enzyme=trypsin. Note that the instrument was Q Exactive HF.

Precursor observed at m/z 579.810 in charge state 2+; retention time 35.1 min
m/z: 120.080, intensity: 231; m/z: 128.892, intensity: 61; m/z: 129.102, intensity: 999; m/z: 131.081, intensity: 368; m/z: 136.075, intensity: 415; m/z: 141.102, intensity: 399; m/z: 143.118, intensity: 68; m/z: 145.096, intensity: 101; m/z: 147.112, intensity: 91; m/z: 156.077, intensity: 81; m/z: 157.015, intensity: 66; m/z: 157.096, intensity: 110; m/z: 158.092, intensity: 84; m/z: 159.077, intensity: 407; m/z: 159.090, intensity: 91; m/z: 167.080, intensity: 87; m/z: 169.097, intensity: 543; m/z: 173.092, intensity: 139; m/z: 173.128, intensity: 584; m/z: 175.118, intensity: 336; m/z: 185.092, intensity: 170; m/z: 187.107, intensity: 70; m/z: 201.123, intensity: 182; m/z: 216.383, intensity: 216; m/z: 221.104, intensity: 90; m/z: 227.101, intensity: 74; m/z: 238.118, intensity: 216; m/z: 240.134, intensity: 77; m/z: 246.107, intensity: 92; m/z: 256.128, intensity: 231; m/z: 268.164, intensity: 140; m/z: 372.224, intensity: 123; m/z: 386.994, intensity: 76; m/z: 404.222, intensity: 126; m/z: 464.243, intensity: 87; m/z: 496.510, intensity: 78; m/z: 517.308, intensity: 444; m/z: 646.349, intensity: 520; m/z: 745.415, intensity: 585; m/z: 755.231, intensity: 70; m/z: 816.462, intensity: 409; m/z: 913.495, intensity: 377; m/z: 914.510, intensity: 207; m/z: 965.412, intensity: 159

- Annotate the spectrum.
  - 175.118: y1 +R
- 404.222: y3 +TQ
- 517.308: y4 +L
- 646.349: y5 +E
- 745.415: y6 +V
- 816.462: y7 +A
- 913.495: y8 +P
- 159.077: b2 +SA
- 246.107: b3 +S
- 158.092: y1-NH3
- 131.081: a2
- 238.118: int ASP-H2O
- 256.128: int ASP
- 268.164: int PAV

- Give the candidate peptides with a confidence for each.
  SASPAVELTQR, 0.99

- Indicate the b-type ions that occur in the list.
  b2 and b3.